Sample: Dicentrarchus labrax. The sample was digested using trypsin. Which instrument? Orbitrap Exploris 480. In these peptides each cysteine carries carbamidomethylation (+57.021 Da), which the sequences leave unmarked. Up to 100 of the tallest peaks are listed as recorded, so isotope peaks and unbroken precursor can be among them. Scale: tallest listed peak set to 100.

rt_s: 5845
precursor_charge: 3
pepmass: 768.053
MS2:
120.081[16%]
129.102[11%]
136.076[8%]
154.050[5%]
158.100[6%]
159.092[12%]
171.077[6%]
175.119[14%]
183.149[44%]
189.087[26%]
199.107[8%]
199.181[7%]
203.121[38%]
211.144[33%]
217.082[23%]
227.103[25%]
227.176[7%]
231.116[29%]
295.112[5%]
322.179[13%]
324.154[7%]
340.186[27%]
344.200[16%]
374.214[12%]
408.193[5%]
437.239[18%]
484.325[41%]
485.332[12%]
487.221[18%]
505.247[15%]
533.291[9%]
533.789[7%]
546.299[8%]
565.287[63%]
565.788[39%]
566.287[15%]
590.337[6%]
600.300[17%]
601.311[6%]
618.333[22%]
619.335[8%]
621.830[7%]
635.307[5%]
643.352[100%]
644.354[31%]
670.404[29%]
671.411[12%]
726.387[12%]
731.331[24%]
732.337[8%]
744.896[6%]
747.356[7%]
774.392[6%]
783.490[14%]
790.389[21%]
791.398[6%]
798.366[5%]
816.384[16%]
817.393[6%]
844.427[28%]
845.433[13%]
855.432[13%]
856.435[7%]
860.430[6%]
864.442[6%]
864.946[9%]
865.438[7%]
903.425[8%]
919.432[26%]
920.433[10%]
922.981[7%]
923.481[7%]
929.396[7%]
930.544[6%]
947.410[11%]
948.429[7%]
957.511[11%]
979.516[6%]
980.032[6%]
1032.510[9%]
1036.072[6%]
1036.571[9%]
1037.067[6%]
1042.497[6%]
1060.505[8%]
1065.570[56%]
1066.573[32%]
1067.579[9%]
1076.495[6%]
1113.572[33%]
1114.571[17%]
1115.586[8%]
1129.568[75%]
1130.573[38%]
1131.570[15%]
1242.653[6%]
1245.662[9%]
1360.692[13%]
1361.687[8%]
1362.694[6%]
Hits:
1. SEPEPIYMLIPLEM(+15.99)PSANVR (99%)
PTMs: oxidation on M14 | Theoretical neutral mass: 2301.1385 Da | Bond coverage: 11 of 19 | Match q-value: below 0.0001 | Organism: Dicentrarchus labrax | Measured neutral mass: 2301.137 Da
Fragment ions: 643.352 y6, 1129.568 y10, 565.287 y10(2+), 1065.570 y10-64, 565.788 y10(2+) M+1, 1130.573 y10 M+1, 1066.573 y10-64 M+1, 644.354 y6 M+1, 340.186 internal EPI, 189.087 a2, 919.432 y8, 217.082 b2, 618.333 internal PIYML, 790.389 y7, 437.239 internal PEPI, 487.221 internal PLEM(+15.99), 600.300 internal PEPIY, 816.384 b7, 566.287 y10(2+) M+2, 1131.570 y10 M+2, 505.247 internal PIYM, 175.119 y1, 322.179 y6(2+), 855.432 y8-64, 726.387 y7-64, 947.410 b8, 920.433 y8 M+1, 1032.510 y9, 533.291 y10-64(2+), 1067.579 y10-64 M+2, 1060.505 b9, 546.299 y5, 619.335 internal PIYML M+1, 136.076 Imm-Y, 533.789 y10-64(2+) M+1, 856.435 y8-64 M+1, 324.154 internal PEP, 621.830 y11(2+), 791.398 y7 M+1, 1242.653 y11, 817.393 b7 M+1, 1042.497 b9-18, 635.307 b6-18, 408.193 internal IYM, 798.366 b7-18
Likely co-fragmented peptide: MVILVQEKDGEEFLWPVLR/3 at m/z 767.75, with 231.116 b2, 344.200 b3, 484.325 y4, 670.404 y5, 783.490 y6, 1245.662 y10, 1360.692 y11